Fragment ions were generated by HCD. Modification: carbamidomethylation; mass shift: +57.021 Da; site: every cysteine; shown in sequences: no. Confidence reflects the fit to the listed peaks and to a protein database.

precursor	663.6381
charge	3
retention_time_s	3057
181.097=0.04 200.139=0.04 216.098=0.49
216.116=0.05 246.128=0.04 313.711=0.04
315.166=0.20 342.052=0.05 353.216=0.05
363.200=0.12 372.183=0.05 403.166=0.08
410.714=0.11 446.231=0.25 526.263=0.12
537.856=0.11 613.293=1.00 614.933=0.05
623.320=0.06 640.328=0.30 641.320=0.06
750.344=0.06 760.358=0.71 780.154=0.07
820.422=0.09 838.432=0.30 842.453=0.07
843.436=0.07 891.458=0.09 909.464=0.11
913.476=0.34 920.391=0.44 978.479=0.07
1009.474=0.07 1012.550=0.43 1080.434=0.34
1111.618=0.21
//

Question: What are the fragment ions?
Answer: 363.200 y3; 526.263 y4; 613.293 y5; 760.358 y6; 920.391 y7; 1080.434 y8; 353.216 b4; 640.328 b7; 838.432 b9; 909.464 b10; 820.422 b9-H2O; 891.458 b10-H2O

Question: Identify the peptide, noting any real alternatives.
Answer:
1. APLAADTPTACCFSYTSR, almost certain, 99%

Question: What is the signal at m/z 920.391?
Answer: For m/z 920.391, the assignment is y7: the last 7 residues (CFSYTSR), charge 1+.

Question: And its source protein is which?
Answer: C-C motif chemokine 3-like 1 (CCL3L1, P16619), residues 24 to 41.

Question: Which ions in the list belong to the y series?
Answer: y3, y4, y5, y6, y7 and y8.